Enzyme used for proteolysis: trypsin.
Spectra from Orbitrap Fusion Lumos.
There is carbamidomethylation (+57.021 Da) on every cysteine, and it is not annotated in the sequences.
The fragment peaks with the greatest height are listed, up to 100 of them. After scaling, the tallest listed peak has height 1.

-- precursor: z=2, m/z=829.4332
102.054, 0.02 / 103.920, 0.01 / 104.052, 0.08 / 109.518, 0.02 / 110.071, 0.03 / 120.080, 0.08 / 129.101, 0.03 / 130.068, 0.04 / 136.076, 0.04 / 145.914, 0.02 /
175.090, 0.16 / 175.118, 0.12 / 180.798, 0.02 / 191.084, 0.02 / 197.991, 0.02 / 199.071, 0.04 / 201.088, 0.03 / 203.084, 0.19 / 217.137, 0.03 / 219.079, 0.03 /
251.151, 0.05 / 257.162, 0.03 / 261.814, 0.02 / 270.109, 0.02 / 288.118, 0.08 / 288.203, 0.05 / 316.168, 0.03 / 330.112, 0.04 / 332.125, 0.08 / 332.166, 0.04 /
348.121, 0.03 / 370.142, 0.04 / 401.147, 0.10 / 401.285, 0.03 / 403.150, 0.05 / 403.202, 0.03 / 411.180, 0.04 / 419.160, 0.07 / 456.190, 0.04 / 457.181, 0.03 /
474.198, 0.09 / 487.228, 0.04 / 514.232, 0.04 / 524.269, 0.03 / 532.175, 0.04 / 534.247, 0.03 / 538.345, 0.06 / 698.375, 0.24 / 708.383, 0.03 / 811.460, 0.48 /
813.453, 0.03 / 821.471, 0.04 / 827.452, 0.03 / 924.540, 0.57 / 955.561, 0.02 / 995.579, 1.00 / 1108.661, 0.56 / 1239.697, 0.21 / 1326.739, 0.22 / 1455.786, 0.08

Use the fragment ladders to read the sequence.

Neutral mass 1656.852 Da (precursor m/z 829.4332, 2+).

From a start of water plus a proton (19.018), the y ions read from the C-terminal end:
y1 175.118: +156.100 = R
y2 288.203: +113.085 = L/I
y3 401.285: +113.082 = L/I
y4 538.345: +137.060 = H
y5 698.375: +160.030 = C(+57.02)
y6 811.460: +113.085 = L/I
y7 924.540: +113.080 = L/I
y8 995.579: +71.039 = A
y9 1108.661: +113.082 = L/I
y10 1239.697: +131.036 = M
y11 1326.739: +87.042 = S
y12 1455.786: +129.047 = E
Gap from the last y ion to MH+: 202.07 = a gap (could be A + M, or D + S, in either order)

b series from the N-terminal end, starting value H+ (1.007):
b2 203.084: +202.077 = a gap (could be A + M, or D + S, or T + T, in either order)
b3 332.125: +129.041 = E
b4 419.160: +87.035 = S

Partial sequence: {202.077}ESMLALLCHLLR. L stands for leucine or isoleucine, which have the same mass.

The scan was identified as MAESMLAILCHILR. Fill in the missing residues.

202.077 = MA (calculated 202.078)
Peptide mass: 1656.851 Da (calculated).

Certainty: 99%
Assignments: 102.05 = imm. E | 104.05 = imm. M | 110.07 = imm. H | 175.09 = a2 | 175.12 = y1 | 191.08 = internal SM-28 | 201.09 = internal AE | 203.08 = b2 | 219.08 = internal SM | 251.15 = internal HI | 270.11 = internal AES-18 | 288.12 = internal AES | 288.20 = y2 | 316.17 = internal MLA | 330.11 = internal ESM-18 | 332.13 = b3 | 332.17 = internal SML | 348.12 = internal ESM | 401.15 = b4-18 | 401.29 = y3 | 403.20 = internal SMLA | 411.18 = internal LCH | 419.16 = b4 | 538.35 = y4 | 698.38 = y5 | 811.46 = y6 | 924.54 = y7 | 995.58 = y8 | 1108.66 = y9 | 1239.70 = y10 | 1326.74 = y11 | 1455.79 = y12